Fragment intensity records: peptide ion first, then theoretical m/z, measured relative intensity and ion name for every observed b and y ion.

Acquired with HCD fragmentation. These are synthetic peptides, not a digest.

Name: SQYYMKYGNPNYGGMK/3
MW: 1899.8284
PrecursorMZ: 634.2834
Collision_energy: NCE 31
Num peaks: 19
147.113 26 y1
216.098 100 b2
278.153 3 y2
335.175 4 y3
379.161 14 b3
383.681 29 y7^2
392.196 26 y4
555.260 23 y5
614.793 29 y11^2
669.302 14 y6
680.313 31 y12^2
761.844 27 y13^2
766.355 96 y7
843.376 49 y14^2
880.398 12 y8
937.420 55 y9
1100.483 64 y10
1228.578 18 y11
1359.618 10 y12

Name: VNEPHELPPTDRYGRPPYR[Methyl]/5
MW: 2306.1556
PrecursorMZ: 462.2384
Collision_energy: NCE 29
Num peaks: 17
189.135 7 y1
214.119 9 b2
273.655 2 y4^2
343.161 2 b3
353.661 2 b6^2
360.202 14 y8^3
464.577 17 y11^3
496.928 97 y12^3
534.623 55 y13^3
539.799 6 y8^2
546.303 23 y4
577.637 100 y14^3
623.324 51 y15^3
655.674 77 y16^3
744.889 16 y12^2
801.431 6 y13^2
865.952 3 y14^2

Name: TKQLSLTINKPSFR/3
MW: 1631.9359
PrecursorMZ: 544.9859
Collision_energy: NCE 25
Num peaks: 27
175.119 2 y1
230.150 27 b2
253.640 3 y4^2
317.687 2 y5^2
358.208 10 b3
374.709 4 y6^2
409.219 1 y3
431.251 3 y7^2
471.293 4 b4
481.775 5 y8^2
506.272 34 y4
538.317 5 y9^2
558.325 1 b5
564.343 2 b10^2
581.833 18 y10^2
634.367 4 y5
638.375 37 y11^2
671.409 2 b6
702.404 100 y12^2
748.410 10 y6
766.451 2 y13^2
772.456 5 b7
861.494 3 y7
885.540 3 b8
962.542 2 y8
999.583 2 b9
1162.658 3 y10

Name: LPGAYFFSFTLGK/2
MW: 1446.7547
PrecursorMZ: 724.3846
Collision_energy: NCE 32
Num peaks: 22
147.113 8 y1
204.134 31 y2
211.144 10 b2
268.166 9 b3
317.218 15 y3
339.203 9 b4
418.266 20 y4
502.266 3 b5
565.334 8 y5
649.334 2 b6
652.366 20 y6
667.843 100 y12^2
796.403 2 b7
799.435 31 y7
883.435 2 b8
946.503 42 y8
1030.503 2 b9
1109.567 36 y9
1131.551 5 b10
1180.604 16 y10
1237.625 53 y11
1334.678 11 y12

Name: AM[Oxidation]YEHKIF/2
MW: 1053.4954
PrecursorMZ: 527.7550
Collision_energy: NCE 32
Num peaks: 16
166.086 74 y1
219.080 100 b2
279.170 35 y2
382.143 19 b3
388.673 38 b6^2
407.265 44 y3
418.719 28 y6^2
445.215 51 b7^2
492.236 41 y7^2
511.186 7 b4
544.324 65 y4
648.245 23 b5
673.367 32 y5
776.340 96 b6
836.430 82 y6
889.424 20 b7

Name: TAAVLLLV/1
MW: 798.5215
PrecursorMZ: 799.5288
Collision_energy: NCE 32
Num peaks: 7
173.092 16 b2
231.170 18 y2
244.129 73 b3
343.198 94 b4
456.282 100 b5
569.366 57 b6
682.450 8 b7

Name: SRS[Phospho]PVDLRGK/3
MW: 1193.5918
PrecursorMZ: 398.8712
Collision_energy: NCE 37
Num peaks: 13
204.134 11 y2
237.163 46 y4^2
244.140 5 b2
294.677 3 y5^2
344.211 2 y6^2
360.235 18 y3
392.737 1 y7^2
411.139 47 b3
473.319 77 y4
508.192 1 b4
554.287 2 y9^2
588.346 100 y5
687.415 8 y6

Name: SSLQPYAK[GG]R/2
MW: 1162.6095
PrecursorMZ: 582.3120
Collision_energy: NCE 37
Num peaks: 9
175.071 5 b2
175.119 13 y1
288.155 5 b3
374.709 4 y5^2
417.257 2 y2
488.294 6 y3
651.357 8 y4
748.410 100 y5
876.469 8 y6

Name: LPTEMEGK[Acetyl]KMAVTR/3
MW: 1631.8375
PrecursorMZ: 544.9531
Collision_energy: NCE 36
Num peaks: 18
175.119 21 y1
211.144 6 b2
276.167 6 y2
353.207 5 y6^2
375.235 13 y3
446.272 39 y4
466.771 28 y8^2
531.292 20 y9^2
577.313 72 y5
596.812 41 y10^2
661.334 45 y11^2
705.408 48 y6
711.858 100 y12^2
760.384 40 y13^2
875.513 4 y7
932.535 46 y8
1061.577 35 y9
1192.618 24 y10

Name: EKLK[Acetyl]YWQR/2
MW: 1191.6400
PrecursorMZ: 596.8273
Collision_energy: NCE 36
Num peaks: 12
175.119 26 y1
258.145 8 b2
303.178 14 y2
371.229 15 b3
468.259 2 y6^2
489.257 36 y3
532.306 11 y7^2
541.334 3 b4
652.320 89 y4
822.426 88 y5
935.510 100 y6
1063.605 1 y7

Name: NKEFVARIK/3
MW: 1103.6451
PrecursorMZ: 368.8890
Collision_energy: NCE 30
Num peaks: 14
147.113 14 y1
244.171 6 y4^2
260.197 6 y2
293.705 8 y5^2
367.240 11 y6^2
372.188 8 b3
416.298 10 y3
431.761 8 y7^2
487.335 100 y4
495.808 24 y8^2
519.256 15 b4
586.404 53 y5
733.472 34 y6
862.515 19 y7

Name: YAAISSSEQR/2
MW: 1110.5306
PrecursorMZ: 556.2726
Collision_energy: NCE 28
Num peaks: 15
175.119 2 y1
235.108 53 b2
303.178 6 y2
306.145 57 b3
403.704 2 y7^2
419.229 6 b4
432.220 2 y3
439.222 2 y8^2
506.261 2 b5
519.252 6 y4
606.284 20 y5
693.316 100 y6
806.400 30 y7
877.437 50 y8
948.474 10 y9

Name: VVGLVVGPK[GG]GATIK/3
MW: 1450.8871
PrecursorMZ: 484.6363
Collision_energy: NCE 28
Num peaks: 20
147.113 7 y1
199.144 34 b2
256.166 6 b3
260.197 3 y2
361.245 3 y3
369.250 22 b4
414.751 22 y7^2
443.261 42 y8^2
468.318 9 b5
489.303 10 y5
492.795 37 y9^2
542.330 18 y10^2
598.872 5 y11^2
627.382 38 y12^2
676.917 17 y13^2
731.441 2 y6
828.494 33 y7
885.515 100 y8
984.584 40 y9
1083.652 6 y10

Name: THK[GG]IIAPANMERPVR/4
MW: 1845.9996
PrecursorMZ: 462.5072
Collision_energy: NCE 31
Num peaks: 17
175.119 5 y1
239.114 7 b2
264.174 1 y4^2
297.672 2 b4^2
354.214 2 b5^2
357.191 17 y9^3
371.240 2 y3
451.237 7 y7^2
481.252 4 b3
486.756 16 y8^2
535.282 100 y9^2
570.801 34 y10^2
594.336 7 b4
627.343 11 y11^2
683.885 3 y12^2
707.420 3 b5
778.457 2 b6